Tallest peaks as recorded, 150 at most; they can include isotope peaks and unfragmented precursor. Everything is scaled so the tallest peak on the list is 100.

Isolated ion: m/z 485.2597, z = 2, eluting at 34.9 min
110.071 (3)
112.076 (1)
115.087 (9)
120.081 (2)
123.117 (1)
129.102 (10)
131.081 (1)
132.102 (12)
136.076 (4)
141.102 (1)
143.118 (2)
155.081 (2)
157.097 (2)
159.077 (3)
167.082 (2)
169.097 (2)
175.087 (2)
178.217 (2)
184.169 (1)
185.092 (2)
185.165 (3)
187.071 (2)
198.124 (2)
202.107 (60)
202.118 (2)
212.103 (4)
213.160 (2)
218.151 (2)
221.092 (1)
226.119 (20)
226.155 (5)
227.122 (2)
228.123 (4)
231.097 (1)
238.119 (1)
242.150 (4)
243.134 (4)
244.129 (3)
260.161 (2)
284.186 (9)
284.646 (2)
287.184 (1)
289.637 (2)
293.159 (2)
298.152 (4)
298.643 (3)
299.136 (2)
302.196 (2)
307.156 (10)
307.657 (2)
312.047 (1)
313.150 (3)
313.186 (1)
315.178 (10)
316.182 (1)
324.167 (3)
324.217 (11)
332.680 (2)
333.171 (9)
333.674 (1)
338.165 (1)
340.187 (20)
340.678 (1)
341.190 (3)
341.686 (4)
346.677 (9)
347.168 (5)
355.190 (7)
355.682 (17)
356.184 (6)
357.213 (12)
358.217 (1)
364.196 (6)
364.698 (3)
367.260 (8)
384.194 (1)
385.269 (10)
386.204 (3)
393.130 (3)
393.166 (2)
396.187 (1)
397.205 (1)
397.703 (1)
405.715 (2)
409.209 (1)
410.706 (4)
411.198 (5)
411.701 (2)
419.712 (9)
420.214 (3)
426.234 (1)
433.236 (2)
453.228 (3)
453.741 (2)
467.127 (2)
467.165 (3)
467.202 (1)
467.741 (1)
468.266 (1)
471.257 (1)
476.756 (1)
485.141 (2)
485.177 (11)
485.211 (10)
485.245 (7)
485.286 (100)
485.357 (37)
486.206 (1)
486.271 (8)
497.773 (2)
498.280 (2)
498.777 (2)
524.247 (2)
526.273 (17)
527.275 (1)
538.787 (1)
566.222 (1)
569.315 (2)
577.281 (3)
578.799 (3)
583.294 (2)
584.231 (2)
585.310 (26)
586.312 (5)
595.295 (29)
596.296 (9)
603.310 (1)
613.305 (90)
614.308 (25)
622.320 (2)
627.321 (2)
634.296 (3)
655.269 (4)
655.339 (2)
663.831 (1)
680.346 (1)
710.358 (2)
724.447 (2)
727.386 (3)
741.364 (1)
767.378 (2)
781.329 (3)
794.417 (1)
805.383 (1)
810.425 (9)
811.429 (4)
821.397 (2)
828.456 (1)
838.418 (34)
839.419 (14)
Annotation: y(1) (132.10); y(2) (260.16); y(3) (357.21); y(6) (655.34); b(2) (159.08); b(3) (315.18); b(5) (526.27); b(6) (613.31); b(6)²⁺ (307.16); b(7) (710.36); b(7)²⁺ (355.68); b(8) (838.42); b(8)²⁺ (419.71); y(2)-H2O (242.15); y(2)-NH3 (243.13); y(3)-NH3 (340.19); y(4)-H2O (426.23); y(7)-NH3 (794.42); b(3)-NH3 (298.15); b(6)-H2O (595.30); b(6)-NH3²⁺ (298.64); b(7)-H2O²⁺ (346.68); b(7)-NH3²⁺ (347.17); b(8)-NH3 (821.40); b(8)-H2O²⁺ (410.71); b(8)-NH3²⁺ (411.20); a(2) (131.08); a(3) (287.18); a(5) (498.28); a(6) (585.31); a(8) (810.43); internal SP-CO (157.10); internal SP-H2O (167.08); internal SP (185.09); internal PQ-CO (198.12); internal PN (212.10); internal PQ (226.12); internal PNS (299.14); internal SPQ (313.15); internal SRP (341.19); internal PNSP (396.19); internal PNSPQ (524.25); internal PQ M+1 (227.12); b(6)²⁺ M+1 (307.66); b(3) M+1 (316.18); b(7)²⁺ M+1 (356.18); y(3) M+1 (358.22); b(8)-NH3²⁺ M+1 (411.70); b(8)²⁺ M+1 (420.21); b(5) M+1 (527.28); a(6) M+1 (586.31); b(6)-H2O M+1 (596.30); b(6) M+1 (614.31); a(8) M+1 (811.43); b(8) M+1 (839.42)
Assignment: ASRPNSPQL - firm
Chemical formula: C40H68N14O14; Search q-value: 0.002; Organism: Homo sapiens; Observed mass: 968.505 Da; Order not shown by the fragments: A1-S2, P4-N5

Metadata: Sample origin: Homo sapiens. Sample details: extract: HLA-I bound peptides (immunoprecipitation). No protease step here; the peptides were measured undigested. MS/MS on Orbitrap Fusion Lumos, fragmentation by HCD.